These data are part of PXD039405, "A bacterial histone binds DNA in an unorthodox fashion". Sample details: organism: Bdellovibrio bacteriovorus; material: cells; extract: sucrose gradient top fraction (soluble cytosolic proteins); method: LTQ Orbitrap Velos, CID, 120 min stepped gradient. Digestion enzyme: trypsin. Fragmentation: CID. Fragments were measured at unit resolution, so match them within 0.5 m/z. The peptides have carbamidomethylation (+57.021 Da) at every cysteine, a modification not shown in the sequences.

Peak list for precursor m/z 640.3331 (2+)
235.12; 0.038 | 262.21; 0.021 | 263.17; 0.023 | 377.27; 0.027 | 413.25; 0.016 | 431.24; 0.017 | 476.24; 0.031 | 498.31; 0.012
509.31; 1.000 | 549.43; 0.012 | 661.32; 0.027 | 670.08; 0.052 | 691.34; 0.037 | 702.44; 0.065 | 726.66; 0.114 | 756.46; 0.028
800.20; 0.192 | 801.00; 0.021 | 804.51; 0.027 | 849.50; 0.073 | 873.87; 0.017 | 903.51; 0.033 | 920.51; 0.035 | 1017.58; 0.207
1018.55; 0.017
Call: DFPAFIIVDDK
How sure: confident
Elemental formula: C61H90N12O18
Monoisotopic mass: 1278.6496 Da
Precursor mass error: +1.6 ppm
Explained intensity: 76%
Measured neutral mass: 1278.652 Da
Explained peaks:
m/z 235.12: a2
m/z 262.21: y2
m/z 263.17: b2
m/z 377.27: y3
m/z 413.25: b4-H2O
m/z 431.24: b4
m/z 476.24: y4
m/z 509.31: y9^2+
m/z 691.34: b6
m/z 702.44: y6
m/z 804.51: b7
m/z 849.50: y7
m/z 920.51: y8
m/z 1017.58: y9
m/z 1018.55: b9